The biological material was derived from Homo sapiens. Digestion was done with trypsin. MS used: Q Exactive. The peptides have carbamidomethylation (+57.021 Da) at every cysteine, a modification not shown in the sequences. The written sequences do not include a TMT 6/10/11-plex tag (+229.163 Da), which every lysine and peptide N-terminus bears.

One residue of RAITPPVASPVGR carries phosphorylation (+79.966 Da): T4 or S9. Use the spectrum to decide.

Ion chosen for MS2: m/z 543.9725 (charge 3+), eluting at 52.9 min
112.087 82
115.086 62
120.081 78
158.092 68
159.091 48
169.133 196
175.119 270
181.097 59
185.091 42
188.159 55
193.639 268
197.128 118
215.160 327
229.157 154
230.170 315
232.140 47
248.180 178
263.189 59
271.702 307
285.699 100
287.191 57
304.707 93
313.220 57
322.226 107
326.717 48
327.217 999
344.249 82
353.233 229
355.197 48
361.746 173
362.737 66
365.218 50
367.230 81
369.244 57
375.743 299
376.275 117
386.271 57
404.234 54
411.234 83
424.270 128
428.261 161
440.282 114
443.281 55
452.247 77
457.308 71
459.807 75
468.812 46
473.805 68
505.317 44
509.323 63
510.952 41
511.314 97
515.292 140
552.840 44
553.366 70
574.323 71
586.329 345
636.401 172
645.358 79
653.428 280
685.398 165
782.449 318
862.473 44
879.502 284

Result: site T4, RAIT[Phospho]PPVASPVGR. The modification must be on T4, not on S9, to fit y6 at 586.329, y8 at 782.449 and y9 at 879.502.

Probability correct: 99%
Matched peaks:
  112.09 immonium R-NH3
  158.09 y1-NH3
  169.13 int. PV-CO
  175.12 y1
  185.09 int. SP
  193.64 b1^2
  197.13 int. PV
  229.16 b2^2
  230.17 tag ion
  232.14 y2
  285.70 b3^2
  327.22 b4-H3PO4^2
  355.20 int. PVAS
  365.22 int. PPVA
  375.74 b5-H3PO4^2
  386.27 b1
  411.23 y4-NH3
  424.27 b6-H3PO4^2
  428.26 y4
  440.28 b2-NH3
  452.25 int. PPVAS
  457.31 b2
  473.81 b7-H3PO4^2
  509.32 b8-H3PO4^2
  511.31 p-H3PO4^3
  515.29 y5
  552.84 b9-H3PO4^2
  553.37 b3-NH3
  586.33 y6
  653.43 b4-H3PO4
  685.40 y7
  782.45 y8
  862.47 y9-NH3
  879.50 y9